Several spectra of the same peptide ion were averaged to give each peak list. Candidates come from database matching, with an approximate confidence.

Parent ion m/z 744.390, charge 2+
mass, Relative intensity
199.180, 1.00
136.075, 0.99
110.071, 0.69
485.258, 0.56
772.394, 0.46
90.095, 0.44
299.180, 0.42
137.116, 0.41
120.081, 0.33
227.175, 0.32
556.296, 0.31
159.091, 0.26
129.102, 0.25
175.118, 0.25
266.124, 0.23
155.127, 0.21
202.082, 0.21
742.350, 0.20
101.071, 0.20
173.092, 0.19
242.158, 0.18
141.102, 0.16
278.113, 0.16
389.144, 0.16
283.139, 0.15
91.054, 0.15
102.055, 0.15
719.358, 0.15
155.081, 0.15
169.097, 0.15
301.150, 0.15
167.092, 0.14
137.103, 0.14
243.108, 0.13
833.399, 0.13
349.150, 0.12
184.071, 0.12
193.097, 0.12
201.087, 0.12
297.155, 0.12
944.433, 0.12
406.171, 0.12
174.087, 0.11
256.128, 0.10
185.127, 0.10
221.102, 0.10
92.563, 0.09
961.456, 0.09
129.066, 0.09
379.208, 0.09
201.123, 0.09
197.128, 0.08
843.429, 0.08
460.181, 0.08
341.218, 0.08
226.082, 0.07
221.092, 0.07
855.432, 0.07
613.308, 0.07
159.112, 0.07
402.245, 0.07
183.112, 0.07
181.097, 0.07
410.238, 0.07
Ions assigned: y1+ at 155.13; y2+ at 242.16; y3+ at 299.18; y4+ at 485.26; y5+ at 556.30; y6+ at 719.36; y7+ at 833.40; y8+ at 961.46; b2+ at 227.18; b3+ at 341.22; y1-H2O+ at 137.12; y8-NH3+ at 944.43; b4-H2O+ at 410.24; a2+ at 199.18; int NSV-H2O at 283.14; int NSV at 301.15; int NYA at 349.15; int QNY at 406.17; imm(Q) at 101.07; imm(Y) at 136.08; imm(W) at 159.09
Peptide candidates: {"LINSVQNYAWGSK(+8)": "confident"}
Modified residues: a heavy SILAC label on K13; Elemental formula: C61[13C]6H102N16[15N]2O20; Intensity explained: 47%

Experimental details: Species sampled: Escherichia coli. Precursor fragmentation: HCD.